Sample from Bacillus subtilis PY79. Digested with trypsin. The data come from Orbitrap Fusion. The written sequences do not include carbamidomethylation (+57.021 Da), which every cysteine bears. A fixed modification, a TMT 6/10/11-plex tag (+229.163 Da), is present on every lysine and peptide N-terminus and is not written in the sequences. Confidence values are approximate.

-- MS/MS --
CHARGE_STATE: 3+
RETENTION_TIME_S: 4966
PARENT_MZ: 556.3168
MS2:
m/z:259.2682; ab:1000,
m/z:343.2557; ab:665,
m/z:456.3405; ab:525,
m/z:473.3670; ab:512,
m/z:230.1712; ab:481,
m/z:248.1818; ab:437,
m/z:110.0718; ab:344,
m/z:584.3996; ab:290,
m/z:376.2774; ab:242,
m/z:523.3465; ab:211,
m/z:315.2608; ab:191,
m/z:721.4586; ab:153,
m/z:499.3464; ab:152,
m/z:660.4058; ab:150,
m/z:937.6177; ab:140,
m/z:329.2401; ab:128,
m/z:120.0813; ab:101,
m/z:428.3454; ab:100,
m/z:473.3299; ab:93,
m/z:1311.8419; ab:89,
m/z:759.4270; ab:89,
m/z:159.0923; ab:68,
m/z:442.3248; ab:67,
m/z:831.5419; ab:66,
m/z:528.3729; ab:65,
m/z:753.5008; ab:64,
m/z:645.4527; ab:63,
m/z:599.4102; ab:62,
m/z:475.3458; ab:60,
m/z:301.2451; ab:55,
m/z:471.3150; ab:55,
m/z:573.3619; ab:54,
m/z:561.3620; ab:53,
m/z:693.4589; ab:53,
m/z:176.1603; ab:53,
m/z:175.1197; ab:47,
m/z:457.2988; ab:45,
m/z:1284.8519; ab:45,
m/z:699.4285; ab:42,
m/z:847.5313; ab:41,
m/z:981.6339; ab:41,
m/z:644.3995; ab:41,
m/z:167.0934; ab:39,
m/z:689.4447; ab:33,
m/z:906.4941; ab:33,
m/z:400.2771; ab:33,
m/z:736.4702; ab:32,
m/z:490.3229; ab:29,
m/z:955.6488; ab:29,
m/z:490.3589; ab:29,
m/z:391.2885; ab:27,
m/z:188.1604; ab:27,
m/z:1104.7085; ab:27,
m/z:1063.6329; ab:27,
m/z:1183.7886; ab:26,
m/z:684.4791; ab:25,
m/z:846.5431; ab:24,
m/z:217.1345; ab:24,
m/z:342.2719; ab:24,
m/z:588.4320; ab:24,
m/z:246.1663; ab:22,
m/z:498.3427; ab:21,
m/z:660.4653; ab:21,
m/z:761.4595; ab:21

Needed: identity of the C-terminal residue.
Lysine, K.

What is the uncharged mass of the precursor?
The neutral mass is 1665.929 Da, from (m/z − 1.00728) × 3.

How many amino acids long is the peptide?
10 residues long.

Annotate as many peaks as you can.
m/z 110.0718: immonium H
m/z 120.0813: immonium F
m/z 230.1712: whole tag
m/z 301.2451: a1
m/z 329.2401: b1
m/z 376.2774: y1
m/z 523.3465: y2
m/z 573.3619: b3
m/z 644.3995: b4
m/z 660.4058: y3
m/z 759.4270: b5
m/z 761.4595: y4
m/z 906.4941: b6

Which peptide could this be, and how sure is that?
VPFAN(deam)FTHFK
Certainty: almost certain, 99%

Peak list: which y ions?
y1, y2, y3 and y4.

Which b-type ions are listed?
b1, b3, b4, b5 and b6.

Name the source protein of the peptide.
Uncharacterized zinc-type alcohol dehydrogenase-like protein AdhB (adhB, O06012), residues 136 to 145.

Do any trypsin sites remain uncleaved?
Zero.